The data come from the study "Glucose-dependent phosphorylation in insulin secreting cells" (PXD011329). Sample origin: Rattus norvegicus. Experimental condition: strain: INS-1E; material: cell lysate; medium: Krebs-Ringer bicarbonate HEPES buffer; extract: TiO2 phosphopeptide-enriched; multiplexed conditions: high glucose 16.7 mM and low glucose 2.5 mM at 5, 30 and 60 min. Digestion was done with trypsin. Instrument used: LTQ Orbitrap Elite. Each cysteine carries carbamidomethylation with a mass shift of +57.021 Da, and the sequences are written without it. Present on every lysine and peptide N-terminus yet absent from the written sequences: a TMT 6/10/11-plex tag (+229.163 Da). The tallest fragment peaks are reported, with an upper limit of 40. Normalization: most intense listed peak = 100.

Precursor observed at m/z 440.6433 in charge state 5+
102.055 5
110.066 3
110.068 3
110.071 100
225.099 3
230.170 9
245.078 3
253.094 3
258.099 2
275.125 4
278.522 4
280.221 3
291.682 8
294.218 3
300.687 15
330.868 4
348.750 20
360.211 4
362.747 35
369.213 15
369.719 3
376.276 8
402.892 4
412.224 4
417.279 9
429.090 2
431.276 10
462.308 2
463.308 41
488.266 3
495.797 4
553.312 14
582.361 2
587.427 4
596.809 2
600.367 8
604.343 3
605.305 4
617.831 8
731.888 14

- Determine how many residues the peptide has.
  12 amino acid residues.

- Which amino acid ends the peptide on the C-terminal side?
  K, lysine.

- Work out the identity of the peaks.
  {"376.276": "y(1)", "463.308": "y(2)", "600.367": "y(3)", "300.687": "y(3) 2+", "369.213": "y(4) 2+", "605.305": "y(8) 2+", "587.427": "b(1)", "294.218": "b(1) 2+", "362.747": "b(2) 2+", "431.276": "b(3) 2+", "495.797": "b(4) 2+", "330.868": "b(4) 3+", "553.312": "b(5) 2+", "617.831": "b(6) 2+", "412.224": "b(6) 3+", "731.888": "b(8) 2+", "488.266": "b(8) 3+", "582.361": "y(3)-H2O", "291.682": "y(3)-H2O 2+", "360.211": "y(4)-H2O 2+", "225.099": "internal HS", "245.078": "internal ED", "253.094": "internal DH", "275.125": "internal HH", "102.055": "imm E", "110.071": "imm H", "230.170": "cleaved tag"}

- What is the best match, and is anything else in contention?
    KHHEDEIDHHSK - 0.99

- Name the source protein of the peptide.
  ATPase inhibitor, mitochondrial (Atp5if1, Q03344), residues 72 to 83 (shared; other genes: 1).

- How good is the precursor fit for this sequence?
  That is an error of 0.0 ppm, since the calculated m/z is 440.6433.

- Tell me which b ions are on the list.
  b1, b2, b3, b4, b5, b6 and b8.